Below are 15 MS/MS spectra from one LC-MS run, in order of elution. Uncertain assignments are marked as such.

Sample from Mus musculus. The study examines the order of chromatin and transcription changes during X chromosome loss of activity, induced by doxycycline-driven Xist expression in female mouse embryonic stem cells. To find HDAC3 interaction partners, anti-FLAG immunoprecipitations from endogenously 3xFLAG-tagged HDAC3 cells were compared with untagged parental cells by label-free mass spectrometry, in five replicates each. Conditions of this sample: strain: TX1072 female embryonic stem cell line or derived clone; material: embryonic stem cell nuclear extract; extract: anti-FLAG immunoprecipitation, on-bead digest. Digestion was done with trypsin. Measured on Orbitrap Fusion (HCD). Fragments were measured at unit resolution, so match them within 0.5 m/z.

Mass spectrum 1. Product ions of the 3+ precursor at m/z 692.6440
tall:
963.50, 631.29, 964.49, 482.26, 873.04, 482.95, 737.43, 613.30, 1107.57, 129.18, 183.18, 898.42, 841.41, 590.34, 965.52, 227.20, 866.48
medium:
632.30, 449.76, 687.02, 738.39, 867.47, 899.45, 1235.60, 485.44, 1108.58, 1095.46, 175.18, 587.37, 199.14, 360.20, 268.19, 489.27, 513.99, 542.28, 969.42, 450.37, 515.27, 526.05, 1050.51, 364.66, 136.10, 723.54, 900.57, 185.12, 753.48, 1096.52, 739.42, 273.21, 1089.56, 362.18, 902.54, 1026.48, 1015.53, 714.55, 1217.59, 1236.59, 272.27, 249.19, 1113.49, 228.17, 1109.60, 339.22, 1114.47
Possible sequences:
1. HGS[Phospho]PTAPIGAGSPEFTEQGR, 0.95
Theoretical neutral mass: 2074.9109 Da | Bond coverage: 14 of 19 | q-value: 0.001 | Observed mass: 2074.910 Da
Marked peaks: 175.18 -> y_1 +R | 360.20 -> y_3 +QG | 489.27 -> y_4 +E | 590.34 -> y_5 +T | 737.43 -> y_6 +F | 866.48 -> y_7 +E | 963.50 -> y_8 +P | 482.26 -> y_8++ | 1050.51 -> y_9 +S | 526.05 -> y_9++ | 1107.57 -> y_10 +G | 1235.60 -> y_12 +GA | 723.54 -> y_14++ +PI | 362.18 -> b_3 +HGS[Phospho] | 631.29 -> b_6 +PTA | 364.66 -> b_7++ +P | 841.41 -> b_8 +I | 898.42 -> b_9 +G | 449.76 -> b_9++ | 969.42 -> b_10 +A | 485.44 -> b_10++ | 1026.48 -> b_11 +G | 513.99 -> b_11++ | 1113.49 -> b_12 +S | 1089.56 -> y_10-H2O | 1217.59 -> y_12-H2O | 714.55 -> y_14-H2O++ | 542.28 -> b_5-H2O | 613.30 -> b_6-H2O | 1015.53 -> b_12-H3PO4 | 902.54 -> b_19-H3PO4++ | 687.02 -> parent-H2O+++ | 632.30 -> b_6 isotope | 738.39 -> y_6 isotope | 899.45 -> b_9 isotope | 964.49 -> y_8 isotope | 1108.58 -> y_10 isotope | 1114.47 -> b_12 isotope | 1236.59 -> y_12 isotope

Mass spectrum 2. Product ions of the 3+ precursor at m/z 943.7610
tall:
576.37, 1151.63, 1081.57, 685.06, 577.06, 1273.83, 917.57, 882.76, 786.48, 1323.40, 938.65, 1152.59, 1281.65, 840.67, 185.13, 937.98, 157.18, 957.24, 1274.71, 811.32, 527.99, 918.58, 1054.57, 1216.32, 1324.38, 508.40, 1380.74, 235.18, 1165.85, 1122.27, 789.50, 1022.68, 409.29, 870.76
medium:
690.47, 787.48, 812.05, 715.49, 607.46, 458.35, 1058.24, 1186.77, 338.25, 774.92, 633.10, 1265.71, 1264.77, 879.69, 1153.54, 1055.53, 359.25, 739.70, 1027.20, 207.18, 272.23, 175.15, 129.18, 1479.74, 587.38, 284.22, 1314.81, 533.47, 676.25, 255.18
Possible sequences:
1. ALVDTSCSSNRDCGAS[Dehydrated]LP[Oxidation]HMAQEVSPR, 0.55
2. ALVDTSCSSNRDCGAS[Dehydrated]LPH[Oxidation]MAQEVSPR, 0.10
3. ALVDTSCSSNRDCGAS[Dehydrated]LPHM[Oxidation]AQEVSPR, 0.05
4. ALVDTSCSSNRD[Dehydrated]CGASLPHM[Oxidation]AQEVSPR, 0.05
Too few site-determining ions to place the modification firmly.
Observed mass: 2828.261 Da
Marked peaks (first sequence): 175.15 -> y_1 +R | 272.23 -> y_2 +P | 359.25 -> y_3 +S | 458.35 -> y_4 +V | 715.49 -> y_6 +QE | 786.48 -> y_7 +A | 917.57 -> y_8 +M | 1054.57 -> y_9 +H | 739.70 -> y_14++ | 1027.20 -> y_19++ | 685.06 -> y_19+++ | 1165.85 -> y_22++ +SCS | 1216.32 -> y_23++ +T | 811.32 -> y_23+++ | 1273.83 -> y_24++ +D | 1323.40 -> y_25++ +V | 882.76 -> y_25+++ | 185.13 -> b_2 +AL | 284.22 -> b_3 +V | 690.47 -> b_7 | 957.24 -> b_19++ | 1022.68 -> b_20++ +M | 1058.24 -> b_21++ +A | 1186.77 -> b_23++ +QE | 255.18 -> y_2-NH3 | 1264.77 -> y_24-H2O++ | 879.69 -> b_18-H2O++ | 157.18 -> a_2 or y_1-H2O | 527.99 -> y_15+++ or y_9++ | 587.38 -> y_5 or b_6 | 1122.27 -> y_21++ or b_22++ | 937.98 -> parent-H2O+++ | 787.48 -> y_7 isotope | 918.58 -> y_8 isotope | 1055.53 -> y_9 isotope

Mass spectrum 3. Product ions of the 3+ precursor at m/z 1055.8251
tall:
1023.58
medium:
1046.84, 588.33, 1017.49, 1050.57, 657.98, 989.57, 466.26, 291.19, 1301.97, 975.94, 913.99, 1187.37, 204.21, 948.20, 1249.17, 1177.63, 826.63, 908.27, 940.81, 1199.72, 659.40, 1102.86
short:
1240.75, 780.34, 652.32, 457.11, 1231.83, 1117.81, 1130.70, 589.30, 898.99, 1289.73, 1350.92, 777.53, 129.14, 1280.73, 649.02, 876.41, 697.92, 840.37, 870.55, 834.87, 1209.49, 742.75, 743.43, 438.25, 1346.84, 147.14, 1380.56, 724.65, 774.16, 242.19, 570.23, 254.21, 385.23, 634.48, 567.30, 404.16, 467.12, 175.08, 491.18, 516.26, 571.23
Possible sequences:
1. AAVSHWQQQSYLDS[Phospho]GIHSGATTTAPSLSGK, 0.80
2. AAVSHWQQQSYLDSGIHS[Phospho]GATTTAPSLSGK, 0.10
Too few site-determining ions to place the modification firmly.
Observed mass: 3164.453 Da
Marked peaks (first sequence): 147.14 -> y_1 +K | 204.21 -> y_2 +G | 291.19 -> y_3 +S | 588.33 -> y_6 +PSL | 659.40 -> y_7 +A | 1177.63 -> y_13 | 826.63 -> y_17++ | 242.19 -> b_3 +AAV | 466.26 -> b_5 +SH | 652.32 -> b_6 +W | 780.34 -> b_7 +Q | 129.14 -> y_1-H2O | 777.53 -> y_17-H3PO4++ | 834.87 -> y_18-H3PO4++ | 989.57 -> b_18-H3PO4++ | 1017.49 -> b_19-H3PO4++ | 1240.75 -> b_24-H3PO4++ | 438.25 -> a_5 | 657.98 -> y_14++ or b_17-H2O+++ | 1023.58 -> parent-H3PO4+++ | 467.12 -> b_5 isotope

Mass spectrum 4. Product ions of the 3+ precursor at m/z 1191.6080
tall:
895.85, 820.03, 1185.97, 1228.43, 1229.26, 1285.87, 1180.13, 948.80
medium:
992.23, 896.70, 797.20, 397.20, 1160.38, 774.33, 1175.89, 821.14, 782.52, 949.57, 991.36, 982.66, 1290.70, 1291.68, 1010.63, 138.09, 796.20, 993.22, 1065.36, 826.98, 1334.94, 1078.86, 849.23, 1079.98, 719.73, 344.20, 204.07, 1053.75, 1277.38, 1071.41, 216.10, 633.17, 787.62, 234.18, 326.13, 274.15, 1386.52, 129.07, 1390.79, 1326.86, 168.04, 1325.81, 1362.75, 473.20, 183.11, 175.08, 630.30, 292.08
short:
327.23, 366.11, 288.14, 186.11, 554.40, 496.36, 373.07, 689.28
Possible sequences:
1. AVEDEQMTVNPPEKVDPELPKPLRNDQEVVR as its M+1 isotope, 0.65
2. AVEDEQMTVNPPEKVDPELPKPLRN[Deamidated]DQEVVR, 0.15
3. AVEDEQMTVN[Deamidated]PPEKVDPELPKPLRNDQEVVR, 0.05
Either deamidation, or the instrument picked a heavier isotope.
Observed mass: 3571.802 Da (M+1 peak)
Marked peaks (first sequence): 175.08 -> y_1 +R | 274.15 -> y_2 +V | 630.30 -> y_5 +QEV | 782.52 -> y_13++ | 895.85 -> y_15++ +PE | 1180.13 -> y_20++ | 1228.43 -> y_21++ +P | 1334.94 -> y_23++ +VN | 1010.63 -> y_26+++ +QMT | 1325.81 -> y_23-H2O++ | 397.20 -> b_4-H2O

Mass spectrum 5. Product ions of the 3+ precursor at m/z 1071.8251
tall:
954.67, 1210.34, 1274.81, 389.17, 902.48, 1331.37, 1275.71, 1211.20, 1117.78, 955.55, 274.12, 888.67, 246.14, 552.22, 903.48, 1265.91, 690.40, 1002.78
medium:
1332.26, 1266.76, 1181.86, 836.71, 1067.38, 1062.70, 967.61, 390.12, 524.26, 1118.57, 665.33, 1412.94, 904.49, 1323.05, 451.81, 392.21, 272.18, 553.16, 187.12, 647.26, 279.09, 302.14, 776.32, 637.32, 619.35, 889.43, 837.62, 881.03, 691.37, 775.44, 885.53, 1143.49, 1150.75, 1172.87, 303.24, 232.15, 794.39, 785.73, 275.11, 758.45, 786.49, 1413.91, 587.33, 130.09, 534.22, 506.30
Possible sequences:
1. SWDYIEGQTEATATVNSESQIPDSNGERK as its M+1 isotope, 0.65
2. SWDYIEGQTEATATVN[Deamidated]SESQIPDSNGERK, 0.10
3. SWDYIEGQTEATATVNSESQ[Deamidated]IPDSNGERK, 0.05
Observed mass: 3212.453 Da (M+1 peak)
Marked peaks (first sequence): 303.24 -> y_2 +RK | 302.14 -> y_5++ +NGE | 690.40 -> y_6 +S | 902.48 -> y_8 +PD | 451.81 -> y_8++ | 1143.49 -> y_10 +QI | 881.03 -> y_16++ | 1002.78 -> y_19++ +ATA | 1067.38 -> y_20++ +E | 1117.78 -> y_21++ +T | 1181.86 -> y_22++ +Q | 1210.34 -> y_23++ +G | 1274.81 -> y_24++ +E | 1331.37 -> y_25++ +I | 1412.94 -> y_26++ +Y | 274.12 -> b_2 +SW | 389.17 -> b_3 +D | 552.22 -> b_4 +Y | 665.33 -> b_5 +I | 794.39 -> b_6 +E | 130.09 -> y_1-NH3 | 534.22 -> b_4-H2O | 647.26 -> b_5-H2O | 776.32 -> b_6-H2O | 246.14 -> a_2 | 524.26 -> a_4 | 637.32 -> a_5 | 390.12 -> b_3 isotope | 553.16 -> b_4 isotope | 691.37 -> y_6 isotope | 903.48 -> y_8 isotope

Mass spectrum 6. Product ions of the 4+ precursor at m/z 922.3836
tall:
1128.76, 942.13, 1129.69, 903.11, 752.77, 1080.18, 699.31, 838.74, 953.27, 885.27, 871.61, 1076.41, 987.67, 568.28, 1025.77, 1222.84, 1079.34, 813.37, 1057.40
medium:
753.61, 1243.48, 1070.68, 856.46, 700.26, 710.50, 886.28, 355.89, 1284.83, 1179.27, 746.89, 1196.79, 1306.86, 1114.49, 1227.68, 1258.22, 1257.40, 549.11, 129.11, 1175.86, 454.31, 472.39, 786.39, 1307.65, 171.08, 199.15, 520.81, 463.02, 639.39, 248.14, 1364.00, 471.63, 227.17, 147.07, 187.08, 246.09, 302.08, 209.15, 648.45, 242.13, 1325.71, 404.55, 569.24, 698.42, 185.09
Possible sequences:
1. HANMNMNEDGESTPSS[Phospho]PSEEHTATDNIAFMITK, 0.80
2. HANMNMNEDGESTPSSPS[Phospho]EEHTATDNIAFMITK, 0.10
3. HANMNMNEDGESTPS[Phospho]SPSEEHTATDNIAFMITK, 0.05
Too few site-determining ions to place the modification firmly.
Observed mass: 3685.505 Da
Marked peaks (first sequence): 147.07 -> y_1 +K | 248.14 -> y_2 +T | 639.39 -> y_5 +FMI | 710.50 -> y_6 +A | 355.89 -> y_6++ | 1325.71 -> y_12 | 953.27 -> y_17++ | 1080.18 -> y_19++ +SS[Phospho] | 1128.76 -> y_20++ +P | 752.77 -> y_20+++ | 1179.27 -> y_21++ +T | 786.39 -> y_21+++ | 209.15 -> b_2 +HA | 454.31 -> b_4 +NM | 568.28 -> b_5 +N | 699.31 -> b_6 +M | 813.37 -> b_7 +N | 471.63 -> b_8++ +E | 1057.40 -> b_9 +D | 1114.49 -> b_10 +G | 1243.48 -> b_11 +E | 129.11 -> y_1-H2O | 569.24 -> b_5 isotope | 700.26 -> b_6 isotope

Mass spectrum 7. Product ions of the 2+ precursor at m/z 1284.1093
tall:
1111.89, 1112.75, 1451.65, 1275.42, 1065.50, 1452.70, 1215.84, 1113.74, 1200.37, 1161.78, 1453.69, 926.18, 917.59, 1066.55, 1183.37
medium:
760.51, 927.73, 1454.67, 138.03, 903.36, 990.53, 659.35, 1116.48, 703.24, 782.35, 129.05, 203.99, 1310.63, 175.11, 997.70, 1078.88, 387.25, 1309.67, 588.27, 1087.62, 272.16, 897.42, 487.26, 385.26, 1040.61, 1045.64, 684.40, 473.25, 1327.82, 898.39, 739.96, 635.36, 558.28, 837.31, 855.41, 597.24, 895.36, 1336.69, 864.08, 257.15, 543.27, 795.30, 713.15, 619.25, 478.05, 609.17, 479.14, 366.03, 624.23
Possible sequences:
1. KKTDDDAEAICS[Dehydrated]M[Oxidation]CNALTTAQIVK, 0.45
2. KKTDDDAEAICSM[Oxidation]CNALT[Dehydrated]TAQIVK, 0.20
Too few site-determining ions to place the modification firmly.
Observed mass: 2566.204 Da
Marked peaks (first sequence): 487.26 -> y_4 | 558.28 -> y_5 +A | 659.35 -> y_6 +T | 760.51 -> y_7 +T | 1161.78 -> y_11 | 897.42 -> y_17++ | 990.53 -> y_19++ +DA | 257.15 -> b_2 +KK | 473.25 -> b_4 +TD | 588.27 -> b_5 +D | 703.24 -> b_6 +D | 903.36 -> b_8 +AE | 1087.62 -> b_10 +AI | 129.05 -> y_1-H2O | 855.41 -> y_8-H2O | 1040.61 -> y_10-H2O | 1275.42 -> parent-H2O++

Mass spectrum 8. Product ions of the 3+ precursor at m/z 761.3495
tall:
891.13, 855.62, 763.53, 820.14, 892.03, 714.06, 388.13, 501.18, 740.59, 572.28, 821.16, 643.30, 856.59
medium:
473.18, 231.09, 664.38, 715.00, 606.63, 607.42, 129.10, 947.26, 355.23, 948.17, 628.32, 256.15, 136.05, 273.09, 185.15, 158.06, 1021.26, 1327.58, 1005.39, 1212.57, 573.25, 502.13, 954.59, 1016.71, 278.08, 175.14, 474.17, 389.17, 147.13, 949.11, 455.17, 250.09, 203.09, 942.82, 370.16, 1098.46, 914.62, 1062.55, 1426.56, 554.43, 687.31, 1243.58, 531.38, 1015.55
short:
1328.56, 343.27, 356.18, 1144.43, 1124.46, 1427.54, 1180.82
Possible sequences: no peptide assigned
Observed mass: 2281.027 Da

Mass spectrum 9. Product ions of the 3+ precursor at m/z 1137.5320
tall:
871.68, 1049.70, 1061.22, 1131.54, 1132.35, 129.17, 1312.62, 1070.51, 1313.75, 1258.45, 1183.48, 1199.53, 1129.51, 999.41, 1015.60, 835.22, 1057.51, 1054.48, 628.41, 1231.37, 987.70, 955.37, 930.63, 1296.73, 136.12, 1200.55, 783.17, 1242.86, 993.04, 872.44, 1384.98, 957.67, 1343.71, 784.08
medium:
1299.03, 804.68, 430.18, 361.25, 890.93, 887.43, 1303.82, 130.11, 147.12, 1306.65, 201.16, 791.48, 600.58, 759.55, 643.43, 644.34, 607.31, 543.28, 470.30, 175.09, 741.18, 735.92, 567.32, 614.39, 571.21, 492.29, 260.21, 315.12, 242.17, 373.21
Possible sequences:
1. TFQGHTN[Deamidated]EVNAIKWDPSGMLLASCSDDMTLK, 0.70
2. TFQGHTNEVNAIKWDPSGMLLASCSDDMTLK as its M+1 isotope, 0.10
3. TFQGHTNEVN[Deamidated]AIKWDPSGMLLASCSDDMTLK, 0.10
Observed mass: 3409.574 Da
Marked peaks (first sequence): 147.12 -> y_1 +K | 260.21 -> y_2 +L | 361.25 -> y_3 +T | 492.29 -> y_4 +M | 607.31 -> y_5 +D | 999.41 -> y_9 | 1070.51 -> y_10 +A | 1183.48 -> y_11 +L | 1296.73 -> y_12 +L | 835.22 -> y_16++ | 1049.70 -> y_19++ +KWD | 1312.62 -> y_24++ | 571.21 -> b_5 | 1015.60 -> b_9 | 1129.51 -> b_10 +N | 871.68 -> b_15++ | 129.17 -> y_1-H2O | 242.17 -> y_2-H2O | 791.48 -> y_7-H2O | 1303.82 -> y_24-H2O++ | 543.28 -> a_5 | 1131.54 -> parent-H2O+++

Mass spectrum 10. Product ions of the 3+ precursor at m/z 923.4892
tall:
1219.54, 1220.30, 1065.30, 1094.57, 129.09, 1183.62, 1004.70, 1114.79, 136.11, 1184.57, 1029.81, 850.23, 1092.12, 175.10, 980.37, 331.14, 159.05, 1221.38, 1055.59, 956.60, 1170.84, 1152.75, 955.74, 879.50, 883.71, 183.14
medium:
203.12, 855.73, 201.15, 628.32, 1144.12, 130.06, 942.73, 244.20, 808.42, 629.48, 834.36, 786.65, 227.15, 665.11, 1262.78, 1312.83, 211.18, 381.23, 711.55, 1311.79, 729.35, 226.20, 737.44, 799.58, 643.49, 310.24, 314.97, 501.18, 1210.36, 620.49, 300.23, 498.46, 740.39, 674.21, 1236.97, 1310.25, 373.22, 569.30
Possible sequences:
1. MAQPIVAFTVVEVAKPNIGEN[Deamidated]WPTR, 0.90
2. MAQPIVAFTVVEVAKPN[Deamidated]IGENWPTR, 0.05
Too few site-determining ions to place the modification firmly.
Theoretical neutral mass: 2767.4367 Da | Bond coverage: 9 of 24 | Observed mass: 2767.446 Da
Marked peaks (first sequence): 175.10 -> y_1 +R | 373.22 -> y_3 +PT | 674.21 -> y_5 +N[Deamidated]W | 1312.83 -> y_11 | 1029.81 -> y_18++ | 1065.30 -> y_19++ +A | 1114.79 -> y_20++ +V | 1219.54 -> y_22++ +PI | 203.12 -> b_2 +MA | 331.14 -> b_3 +Q | 711.55 -> b_7 | 729.35 -> b_14++ | 159.05 -> W immonium

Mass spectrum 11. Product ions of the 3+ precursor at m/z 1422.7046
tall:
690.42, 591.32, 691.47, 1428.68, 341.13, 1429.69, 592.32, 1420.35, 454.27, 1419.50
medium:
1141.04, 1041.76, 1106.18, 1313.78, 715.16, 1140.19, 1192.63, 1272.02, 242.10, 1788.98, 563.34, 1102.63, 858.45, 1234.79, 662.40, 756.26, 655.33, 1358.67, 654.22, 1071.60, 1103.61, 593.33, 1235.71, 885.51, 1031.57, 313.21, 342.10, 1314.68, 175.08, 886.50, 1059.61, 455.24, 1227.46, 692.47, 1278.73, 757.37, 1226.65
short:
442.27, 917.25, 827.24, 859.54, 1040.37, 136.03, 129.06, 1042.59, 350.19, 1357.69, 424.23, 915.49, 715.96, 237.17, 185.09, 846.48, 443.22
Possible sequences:
1. [Carbamyl]-AQVLHVPAPFPGTPGQASPAAFPSKEPDPPYSVETPYGYR, 0.35
Observed mass: 4265.092 Da
Marked peaks: 175.08 -> y_1 +R | 655.33 -> y_5 | 756.26 -> y_6 +T | 1071.60 -> y_9 +SVE | 1428.68 -> y_12 +PPY | 715.16 -> y_12++ | 1041.76 -> y_18++ | 1192.63 -> y_34+++ | 1358.67 -> b_13 | 1419.50 -> b_28++ | 1234.79 -> y_22++ or y_10 | 1313.78 -> y_24++ or b_26++ | 136.03 -> Y immonium | 757.37 -> y_6 isotope | 1429.69 -> y_12 isotope

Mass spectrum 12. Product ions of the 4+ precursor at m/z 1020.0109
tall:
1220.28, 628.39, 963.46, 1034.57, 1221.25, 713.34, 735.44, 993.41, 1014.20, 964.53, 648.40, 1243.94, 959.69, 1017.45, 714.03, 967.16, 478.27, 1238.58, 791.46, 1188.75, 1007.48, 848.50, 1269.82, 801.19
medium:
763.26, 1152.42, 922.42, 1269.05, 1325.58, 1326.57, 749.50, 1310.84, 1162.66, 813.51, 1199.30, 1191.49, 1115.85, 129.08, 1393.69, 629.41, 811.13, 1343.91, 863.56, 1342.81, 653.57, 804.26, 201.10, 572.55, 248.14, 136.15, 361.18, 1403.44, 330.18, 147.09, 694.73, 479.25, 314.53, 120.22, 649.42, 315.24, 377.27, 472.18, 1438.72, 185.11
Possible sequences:
1. FSIASNYRLEEDVLPEM[Oxidation]GIKEVFTEQADLSGITETK as its M+1 isotope, 0.95
Theoretical neutral mass: 4074.9984 Da | Bond coverage: 14 of 35 | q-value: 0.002 | Observed mass: 4076.014 Da (M+1 peak)
Marked peaks: 147.09 -> y_1 +K | 248.14 -> y_2 +T | 377.27 -> y_3 +E | 478.27 -> y_4 +T | 648.40 -> y_6 +GI | 735.44 -> y_7 +S | 848.50 -> y_8 +L | 963.46 -> y_9 +D | 1034.57 -> y_10 +A | 1162.66 -> y_11 +Q | 1243.94 -> y_33+++ | 713.34 -> b_12++ | 1269.05 -> b_22++ | 1342.81 -> b_23++ +F | 129.08 -> y_1-H2O | 330.18 -> b_3-H2O | 1220.28 -> y_22++ or y_32+++ | 136.15 -> Y immonium | 479.25 -> y_4 isotope | 649.42 -> y_6 isotope | 964.53 -> y_9 isotope

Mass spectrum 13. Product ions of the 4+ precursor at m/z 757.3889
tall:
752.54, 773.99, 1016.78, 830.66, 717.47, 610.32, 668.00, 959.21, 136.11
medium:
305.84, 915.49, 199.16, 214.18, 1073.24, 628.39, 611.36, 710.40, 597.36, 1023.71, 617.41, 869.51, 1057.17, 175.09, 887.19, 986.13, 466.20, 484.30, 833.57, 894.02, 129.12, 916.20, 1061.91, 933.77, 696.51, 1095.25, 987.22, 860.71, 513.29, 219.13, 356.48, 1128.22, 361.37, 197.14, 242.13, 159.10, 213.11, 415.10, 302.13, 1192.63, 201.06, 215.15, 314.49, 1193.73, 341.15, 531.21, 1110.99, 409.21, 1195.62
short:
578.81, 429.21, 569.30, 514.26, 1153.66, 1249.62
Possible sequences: unidentified
Observed mass: 3025.526 Da

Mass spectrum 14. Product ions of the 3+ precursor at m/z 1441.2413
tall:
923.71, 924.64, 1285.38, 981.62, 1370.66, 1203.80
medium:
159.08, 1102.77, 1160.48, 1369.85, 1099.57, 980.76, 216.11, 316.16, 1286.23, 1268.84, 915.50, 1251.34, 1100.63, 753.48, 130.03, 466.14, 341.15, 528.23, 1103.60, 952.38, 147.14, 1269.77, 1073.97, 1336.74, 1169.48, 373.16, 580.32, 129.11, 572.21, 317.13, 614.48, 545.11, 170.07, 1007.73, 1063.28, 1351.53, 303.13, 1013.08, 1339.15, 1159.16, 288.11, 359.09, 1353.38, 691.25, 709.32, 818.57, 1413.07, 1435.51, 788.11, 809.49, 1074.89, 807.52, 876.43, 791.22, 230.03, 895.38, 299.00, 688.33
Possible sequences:
1. WEGGDSNSDDYDLESDMSN[Deamidated]GWDPNEMFKFNEENYGVK, 0.85
2. WEGGDSNSDDYDLESDMSNGWDPN[Deamidated]EMFKFNEENYGVK, 0.05
Too few site-determining ions to place the modification firmly.
Theoretical neutral mass: 4320.6961 Da | Bond coverage: 18 of 36 | Observed mass: 4320.702 Da
Marked peaks (first sequence): 147.14 -> y_1 +K | 303.13 -> y_3 +GV | 466.14 -> y_4 +Y | 580.32 -> y_5 +N | 709.32 -> y_6 +E | 952.38 -> y_8 +NE | 1099.57 -> y_9 +F | 753.48 -> y_12++ +MFK | 923.71 -> y_15++ +PNE | 1073.97 -> y_17++ +WD | 1102.77 -> y_18++ +G | 1160.48 -> y_19++ +N[Deamidated] | 1203.80 -> y_20++ +S | 1268.84 -> y_21++ +M | 316.16 -> b_2 +WE | 373.16 -> b_3 +G | 545.11 -> b_5 +GD | 1063.28 -> b_10 | 129.11 -> y_1-H2O | 130.03 -> y_1-NH3 | 691.25 -> y_6-H2O | 288.11 -> a_2 | 1435.51 -> parent-H2O+++ | 159.08 -> W immonium | 1100.63 -> y_9 isotope

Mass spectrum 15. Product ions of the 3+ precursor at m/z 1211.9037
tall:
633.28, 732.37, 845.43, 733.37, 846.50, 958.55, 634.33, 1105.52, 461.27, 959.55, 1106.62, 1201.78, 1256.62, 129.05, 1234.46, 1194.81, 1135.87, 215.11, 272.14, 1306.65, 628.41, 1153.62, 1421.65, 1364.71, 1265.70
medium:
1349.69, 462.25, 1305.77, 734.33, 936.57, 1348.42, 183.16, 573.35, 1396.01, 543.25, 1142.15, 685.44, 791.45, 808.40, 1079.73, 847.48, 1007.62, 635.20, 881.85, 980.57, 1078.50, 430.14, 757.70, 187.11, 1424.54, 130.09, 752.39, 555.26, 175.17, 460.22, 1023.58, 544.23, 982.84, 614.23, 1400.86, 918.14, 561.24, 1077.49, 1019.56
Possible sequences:
1. STTS[Dehydrated]TIESFAAQEKQM[Oxidation]EVCEVCGAFLIVGDAQSR, 0.10
2. STTST[Dehydrated]IESFAAQEKQM[Oxidation]EVCEVCGAFLIVGDAQSR, 0.10
3. S[Dehydrated]TTSTIESFAAQEKQM[Oxidation]EVCEVCGAFLIVGDAQSR, 0.05
4. ST[Dehydrated]TSTIESFAAQEKQM[Oxidation]EVCEVCGAFLIVGDAQSR, 0.05
Too few site-determining ions to place the modification firmly.
Observed mass: 3632.689 Da
Marked peaks (first sequence): 175.17 -> y_1 +R | 461.27 -> y_4 +AQS | 633.28 -> y_6 +GD | 732.37 -> y_7 +V | 845.43 -> y_8 +I | 958.55 -> y_9 +L | 1105.52 -> y_10 +F | 1349.69 -> y_25++ | 460.22 -> b_5 | 573.35 -> b_6 +I | 936.57 -> b_9 +ESF | 1078.50 -> b_11 +AA | 272.14 -> b_3-H2O | 555.26 -> b_6-H2O | 634.33 -> y_6 isotope | 959.55 -> y_9 isotope | 1106.62 -> y_10 isotope